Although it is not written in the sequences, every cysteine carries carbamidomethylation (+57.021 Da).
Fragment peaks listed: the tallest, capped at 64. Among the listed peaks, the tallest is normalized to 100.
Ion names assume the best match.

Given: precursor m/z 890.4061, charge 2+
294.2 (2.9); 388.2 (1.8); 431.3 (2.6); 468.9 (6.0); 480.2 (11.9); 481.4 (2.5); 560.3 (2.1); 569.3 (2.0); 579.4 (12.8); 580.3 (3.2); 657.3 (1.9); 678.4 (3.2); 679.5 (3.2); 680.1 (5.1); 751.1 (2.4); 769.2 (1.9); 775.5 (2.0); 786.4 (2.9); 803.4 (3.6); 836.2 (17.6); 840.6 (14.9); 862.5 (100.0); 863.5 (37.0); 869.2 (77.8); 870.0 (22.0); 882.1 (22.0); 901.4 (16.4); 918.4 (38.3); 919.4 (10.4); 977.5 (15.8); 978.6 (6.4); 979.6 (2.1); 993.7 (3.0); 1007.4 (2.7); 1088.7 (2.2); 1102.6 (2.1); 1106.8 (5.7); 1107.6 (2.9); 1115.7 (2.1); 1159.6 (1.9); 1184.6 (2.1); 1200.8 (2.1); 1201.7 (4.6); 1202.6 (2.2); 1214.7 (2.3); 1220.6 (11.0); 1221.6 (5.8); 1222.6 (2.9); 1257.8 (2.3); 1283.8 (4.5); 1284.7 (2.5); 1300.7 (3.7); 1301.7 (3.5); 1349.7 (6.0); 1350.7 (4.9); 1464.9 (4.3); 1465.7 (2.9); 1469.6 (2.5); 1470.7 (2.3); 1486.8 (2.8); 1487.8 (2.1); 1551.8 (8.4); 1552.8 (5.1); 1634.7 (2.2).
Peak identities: 294.2 -> y2 | 480.2 -> y4 | 579.4 -> y5 | 678.4 -> y6 | 862.5 -> y8 | 977.5 -> y9 | 1220.6 -> y11 | 1349.7 -> y12 | 1551.8 -> y14 | 840.6 -> y15^2 | 431.3 -> b4 | 560.3 -> b5 | 803.4 -> b7 | 918.4 -> b8 | 1102.6 -> b10 | 1201.7 -> b11 | 1300.7 -> b12 | 1486.8 -> b14 | 657.3 -> b6-17 | 786.4 -> b7-17 | 901.4 -> b8-17 | 1184.6 -> b11-17 | 1469.6 -> b14-17 | 481.4 -> y4+i | 580.3 -> y5+i | 863.5 -> y8+i | 919.4 -> b8+i | 978.6 -> y9+i | 1221.6 -> y11+i | 1301.7 -> b12+i | 1350.7 -> y12+i | 1470.7 -> b14-17+i | 1487.8 -> b14+i | 1552.8 -> y14+i
First choice: [Carbamyl]-GKSDENEDPSVVGEFK
Estimated probability: 75%
Could also be: GK[Carbamyl]SDENEDPSVVGEFK 10%

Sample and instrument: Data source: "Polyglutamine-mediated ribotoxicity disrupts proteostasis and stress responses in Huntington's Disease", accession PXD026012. The study covers Homo sapiens and Mus musculus. Sample conditions: method: CID, ion trap MS/MS peak list (MaxQuant). Protease used: trypsin. Fragments were measured at unit resolution, so match them within 0.5 m/z.